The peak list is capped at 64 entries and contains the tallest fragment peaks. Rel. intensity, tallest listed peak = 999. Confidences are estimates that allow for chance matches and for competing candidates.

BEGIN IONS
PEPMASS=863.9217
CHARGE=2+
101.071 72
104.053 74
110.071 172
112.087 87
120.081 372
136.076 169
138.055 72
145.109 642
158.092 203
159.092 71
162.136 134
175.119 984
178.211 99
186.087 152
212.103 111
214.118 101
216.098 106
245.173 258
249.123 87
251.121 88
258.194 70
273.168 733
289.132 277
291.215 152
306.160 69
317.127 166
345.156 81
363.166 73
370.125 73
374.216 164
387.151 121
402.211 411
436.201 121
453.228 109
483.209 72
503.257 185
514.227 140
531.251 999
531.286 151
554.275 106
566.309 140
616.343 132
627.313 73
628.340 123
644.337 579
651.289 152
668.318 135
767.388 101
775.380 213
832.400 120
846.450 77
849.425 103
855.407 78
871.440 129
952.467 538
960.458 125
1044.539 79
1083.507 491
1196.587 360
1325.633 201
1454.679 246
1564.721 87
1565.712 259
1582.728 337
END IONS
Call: (itraq4)-QEELMGQVNTFMR
Confidence: near certain
Other candidates: -
Mods: an iTRAQ 4-plex tag on the N-terminus
Calculated monoisotopic mass: 1725.8300 Da
Precursor error: -0.7 ppm
Matched intensity: 78%
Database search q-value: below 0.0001
Organism: Mus musculus
Residues whose order the peaks leave open: none
Ion assignments:
imm. Q 101.07
imm. M 104.05
imm. R-NH3 112.09
imm. F 120.08
tag ion 145.11
y(1)-NH3 158.09
y(1) 175.12
internal GQ 186.09
internal VN 214.12
internal NT 216.10
a(1) 245.17
internal TF 249.12
b(1) 273.17
y(2)-NH3 289.13
y(2) 306.16
internal MGQ 317.13
internal NTF-H2O 345.16
internal NTF 363.17
a(2) 374.22
b(2) 402.21
y(3)-NH3 436.20
y(3) 453.23
a(3) 503.26
b(3)-NH3 514.23
b(3) 531.25
y(4) 554.28
a(4) 616.34
b(4)-NH3 627.31
b(4) 644.34
y(5)-NH3 651.29
y(5) 668.32
y(6) 767.39
b(5) 775.38
b(6) 832.40
prec-NH3++ 855.41
y(8) 952.47
b(7) 960.46
y(9) 1083.51
y(10) 1196.59
y(11) 1325.63
y(12) 1454.68

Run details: The sample was obtained from Mus musculus. Conditions of this sample: material: sperm; itraq mix: Cmtm4 knockout and wild type. Enzyme used for proteolysis: trypsin. For these measurements the instrument was Q Exactive.